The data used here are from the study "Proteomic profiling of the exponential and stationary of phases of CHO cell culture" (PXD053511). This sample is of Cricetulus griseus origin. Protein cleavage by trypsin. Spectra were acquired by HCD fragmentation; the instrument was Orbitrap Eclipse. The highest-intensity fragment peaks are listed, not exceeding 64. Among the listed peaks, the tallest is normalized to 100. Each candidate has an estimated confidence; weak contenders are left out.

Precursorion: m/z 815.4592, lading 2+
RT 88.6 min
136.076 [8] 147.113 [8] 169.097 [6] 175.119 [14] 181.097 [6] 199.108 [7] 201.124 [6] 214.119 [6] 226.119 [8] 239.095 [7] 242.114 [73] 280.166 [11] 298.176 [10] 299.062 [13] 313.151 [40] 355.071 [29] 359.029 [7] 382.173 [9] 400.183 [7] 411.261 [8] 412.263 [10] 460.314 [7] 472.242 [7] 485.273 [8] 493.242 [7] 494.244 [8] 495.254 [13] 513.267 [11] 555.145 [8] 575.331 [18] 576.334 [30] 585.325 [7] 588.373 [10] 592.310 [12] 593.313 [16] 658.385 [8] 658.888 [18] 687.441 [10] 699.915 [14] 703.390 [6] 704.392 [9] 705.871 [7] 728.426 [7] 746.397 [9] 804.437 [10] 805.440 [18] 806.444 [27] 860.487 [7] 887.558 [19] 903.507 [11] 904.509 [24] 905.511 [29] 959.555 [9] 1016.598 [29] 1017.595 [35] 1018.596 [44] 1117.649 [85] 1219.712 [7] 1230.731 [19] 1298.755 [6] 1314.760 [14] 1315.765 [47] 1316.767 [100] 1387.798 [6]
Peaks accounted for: 147.113 is y1 +K | 460.314 is y4 +TLV | 588.373 is y5 +Q | 687.441 is y6 +V | 887.558 is y8 +SL | 1016.598 is y9 +E | 1117.649 is y10 +T | 1230.731 is y11 +L | 699.915 is y13(2+) +PA | 728.426 is y14(2+) +G | 400.183 is b5 | 513.267 is b6 +L | 382.173 is b5-H2O | 495.254 is b6-H2O | 485.273 is a6 | 226.119 is internal GPA | 242.114 is internal SGP | 313.151 is internal SGPA | 1017.595 is y9 isotope | 1018.596 is y9 2nd isotope
Putative peptide: SSGPALTESLVQTLVK (prob. 0.99)
Modified residues: none | Chemical formula: C71H124N18O25 | Mass error: +3.3 ppm | Explained intensity: 42% | Residues whose order the peaks leave open: P4-A5, S9-L10, T13-V15